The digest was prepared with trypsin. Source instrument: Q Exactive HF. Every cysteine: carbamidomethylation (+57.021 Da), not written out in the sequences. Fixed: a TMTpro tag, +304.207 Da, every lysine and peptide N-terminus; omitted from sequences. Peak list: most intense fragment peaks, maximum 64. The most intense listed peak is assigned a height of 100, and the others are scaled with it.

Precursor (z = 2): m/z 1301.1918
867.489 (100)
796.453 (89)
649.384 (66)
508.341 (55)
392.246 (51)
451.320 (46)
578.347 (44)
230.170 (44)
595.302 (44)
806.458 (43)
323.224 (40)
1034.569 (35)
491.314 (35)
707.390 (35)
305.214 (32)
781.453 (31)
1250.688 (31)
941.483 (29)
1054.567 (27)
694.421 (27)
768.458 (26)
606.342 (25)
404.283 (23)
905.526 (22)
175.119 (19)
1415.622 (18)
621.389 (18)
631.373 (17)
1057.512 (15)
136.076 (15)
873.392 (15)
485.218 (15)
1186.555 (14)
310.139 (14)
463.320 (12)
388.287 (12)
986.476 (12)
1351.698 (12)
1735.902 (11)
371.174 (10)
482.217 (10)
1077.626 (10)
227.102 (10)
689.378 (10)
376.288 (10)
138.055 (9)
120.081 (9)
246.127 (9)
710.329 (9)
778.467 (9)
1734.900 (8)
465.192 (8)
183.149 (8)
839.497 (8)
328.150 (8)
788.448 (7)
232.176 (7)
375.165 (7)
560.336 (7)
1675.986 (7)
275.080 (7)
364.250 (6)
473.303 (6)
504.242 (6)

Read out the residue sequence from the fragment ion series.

The neutral mass calculated from the precursor m/z 1301.1918 and charge 2+ is 2600.369 Da.

y ladder (C-terminus first), start = water + proton (19.018):
y1 451.320: +432.302 = K(+304.21)
y2 508.341: +57.021 = G
y3 694.421: +186.080 = W
y4 781.453: +87.032 = S
y5 941.483: +160.030 = C(+57.02)
y6 1054.567: +113.084 = L/I
y8 1250.688: +196.121 = a gap that may be P + V (this step gives no order)
y(n) 1734.900: +484.212 = an unread stretch
Remaining mass between the last y ion and MH+: 866.48 = an unread stretch

Stepping through the b ions from the N-terminus, beginning from a proton (1.007):
b1 392.246: +391.239 = S with the terminal +304.21
b2 491.314: +99.068 = V
b3 578.347: +87.033 = S
b4 649.384: +71.037 = A
b5 796.453: +147.069 = F
b6 867.489: +71.036 = A
b8 1077.626: +210.137 = a gap that may be L/I + P (this step gives no order)
b10 1351.698: +274.072 = a gap that may be C(+57.02) + N (this step gives no order)

What the steps support is SVSAFA[gap 210.137][gap 274.072][gap 196.121]LCSWGK; they leave the rest open. Leu and Ile weigh the same, so both are written L.

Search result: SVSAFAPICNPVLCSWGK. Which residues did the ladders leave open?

210.137: PI, 210.137 by calculation
274.072: C(cam)N, 274.074 by calculation
196.121: PV, 196.121 by calculation
Peptide mass: 2600.374 Da (calculated).

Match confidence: 99%
Fragment assignments: 120.081 imm F; 275.080 CN internal; 305.214 intact tag; 364.250 a1; 371.174 PIC internal; 392.246 b1; 451.320 y1; 463.320 a2; 473.303 b2-H2O; 485.218 PICN internal; 491.314 b2; 508.341 y2; 560.336 b3-H2O; 578.347 b3; 621.389 a4; 631.373 b4-H2O; 649.384 b4; 694.421 y3; 768.458 a5; 781.453 y4; 796.453 b5; 839.497 a6; 867.489 b6; 941.483 y5; 1054.567 y6; 1077.626 b8; 1250.688 y8; 1351.698 b10; 1734.900 y12; 1735.902 y12 M+1